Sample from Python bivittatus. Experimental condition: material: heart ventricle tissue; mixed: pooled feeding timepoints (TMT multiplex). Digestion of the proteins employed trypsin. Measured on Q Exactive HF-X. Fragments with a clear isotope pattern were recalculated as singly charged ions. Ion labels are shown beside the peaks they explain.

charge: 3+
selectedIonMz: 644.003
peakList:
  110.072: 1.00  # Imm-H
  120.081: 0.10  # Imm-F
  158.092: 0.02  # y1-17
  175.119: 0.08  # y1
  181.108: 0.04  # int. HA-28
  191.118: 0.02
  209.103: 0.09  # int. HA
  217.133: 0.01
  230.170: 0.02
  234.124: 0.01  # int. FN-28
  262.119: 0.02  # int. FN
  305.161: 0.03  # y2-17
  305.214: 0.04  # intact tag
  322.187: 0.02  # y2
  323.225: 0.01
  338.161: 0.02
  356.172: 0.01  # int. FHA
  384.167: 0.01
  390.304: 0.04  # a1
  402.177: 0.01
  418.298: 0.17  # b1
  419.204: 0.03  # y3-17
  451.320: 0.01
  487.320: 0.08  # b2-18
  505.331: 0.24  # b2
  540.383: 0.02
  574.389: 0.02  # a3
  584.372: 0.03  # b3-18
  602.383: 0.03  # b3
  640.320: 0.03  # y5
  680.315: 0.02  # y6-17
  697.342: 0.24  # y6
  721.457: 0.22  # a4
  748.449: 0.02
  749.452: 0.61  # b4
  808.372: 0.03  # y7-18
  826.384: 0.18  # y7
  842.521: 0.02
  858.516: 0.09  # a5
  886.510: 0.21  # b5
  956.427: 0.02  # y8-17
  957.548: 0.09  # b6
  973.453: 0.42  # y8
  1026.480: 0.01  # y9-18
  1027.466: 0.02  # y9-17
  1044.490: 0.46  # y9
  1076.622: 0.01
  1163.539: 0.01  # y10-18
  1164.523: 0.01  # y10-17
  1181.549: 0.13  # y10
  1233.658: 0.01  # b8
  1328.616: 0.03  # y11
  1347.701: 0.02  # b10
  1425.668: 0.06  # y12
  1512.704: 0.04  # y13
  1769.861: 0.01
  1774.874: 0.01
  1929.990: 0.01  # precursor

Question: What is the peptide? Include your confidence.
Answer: [+304.2071]-ISPFHAFEGGFNFR
Posterior probability: 99%
Alternative assignments: none found

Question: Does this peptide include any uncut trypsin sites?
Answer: No, none.

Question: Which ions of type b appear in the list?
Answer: b1, b2, b3, b4, b5, b6, b8 and b10.